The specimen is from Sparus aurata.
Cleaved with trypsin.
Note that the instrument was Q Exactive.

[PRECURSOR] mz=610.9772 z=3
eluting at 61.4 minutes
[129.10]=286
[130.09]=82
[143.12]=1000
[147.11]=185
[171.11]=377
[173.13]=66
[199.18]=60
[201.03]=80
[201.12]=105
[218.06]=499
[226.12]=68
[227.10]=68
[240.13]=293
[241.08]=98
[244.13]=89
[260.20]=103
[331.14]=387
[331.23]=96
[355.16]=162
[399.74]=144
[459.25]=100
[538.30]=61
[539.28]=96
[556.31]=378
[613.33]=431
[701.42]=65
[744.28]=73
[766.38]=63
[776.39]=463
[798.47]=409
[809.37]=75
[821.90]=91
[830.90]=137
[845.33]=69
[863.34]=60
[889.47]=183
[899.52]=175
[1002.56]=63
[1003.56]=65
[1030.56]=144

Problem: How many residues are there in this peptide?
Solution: Number of residues: 16.

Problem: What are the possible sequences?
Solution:
#1 AVEEEDKMTPEQLAIK, confident, 99%

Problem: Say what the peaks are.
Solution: 147.11 = y1 | 260.20 = y2 | 331.23 = y3 | 701.42 = y6 | 798.47 = y7 | 399.74 = y7++ | 899.52 = y8 | 1030.56 = y9 | 766.38 = y13++ | 830.90 = y14++ | 171.11 = b2 | 129.10 = y1-H2O | 130.09 = y1-NH3 | 821.90 = y14-H2O++ | 143.12 = a2 | 227.10 = int PE | 244.13 = int DK | 355.16 = int PEQ | 539.28 = int PEQLA

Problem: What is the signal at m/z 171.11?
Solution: The ion b2 gives the peak at m/z 171.11; it corresponds to the first 2 residues (AV), charge 1+.

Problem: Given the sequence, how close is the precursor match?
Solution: The deviation from the calculated m/z of 610.9766 is +0.9 ppm.

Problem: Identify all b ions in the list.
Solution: b2.